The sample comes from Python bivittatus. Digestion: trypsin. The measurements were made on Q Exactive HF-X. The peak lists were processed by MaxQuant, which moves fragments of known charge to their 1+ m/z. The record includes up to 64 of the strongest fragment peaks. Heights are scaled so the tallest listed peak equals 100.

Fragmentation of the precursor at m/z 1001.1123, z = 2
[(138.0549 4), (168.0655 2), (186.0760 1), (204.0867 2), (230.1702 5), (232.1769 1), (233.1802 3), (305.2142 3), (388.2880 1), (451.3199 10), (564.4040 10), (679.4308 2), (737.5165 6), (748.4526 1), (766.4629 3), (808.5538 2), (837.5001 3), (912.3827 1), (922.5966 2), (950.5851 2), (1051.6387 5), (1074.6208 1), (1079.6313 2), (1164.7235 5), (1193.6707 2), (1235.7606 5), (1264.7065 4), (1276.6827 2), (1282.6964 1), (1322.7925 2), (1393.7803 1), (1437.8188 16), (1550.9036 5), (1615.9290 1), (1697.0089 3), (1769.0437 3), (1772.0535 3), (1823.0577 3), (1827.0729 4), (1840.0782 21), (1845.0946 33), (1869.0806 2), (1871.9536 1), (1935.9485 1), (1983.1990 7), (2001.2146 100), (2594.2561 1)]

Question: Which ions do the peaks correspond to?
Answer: y1 at 451.3199, y2 at 564.4040, y3 at 679.4308, y4 at 766.4629, y5 at 837.5001, y6 at 950.5851, y7 at 1079.6313, y8 at 1193.6707, y9 at 1264.7065, b1 at 737.5165, b2 at 808.5538, b3 at 922.5966, b4 at 1051.6387, b5 at 1164.7235, b6 at 1235.7606, b7 at 1322.7925, b8 at 1437.8188, b9 at 1550.9036, y4-H2O at 748.4526, prec at 2001.2146, whole tag at 305.2142

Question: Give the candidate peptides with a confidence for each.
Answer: [TMTpro]-K[TMTpro]ANELASDIK[TMTpro] (secure, 99%)

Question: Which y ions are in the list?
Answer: y1, y2, y3, y4, y5, y6, y7, y8 and y9.

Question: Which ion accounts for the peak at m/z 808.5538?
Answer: The peak at m/z 808.5538 is assigned to b2, which represents the first 2 residues (KA), charge 1+.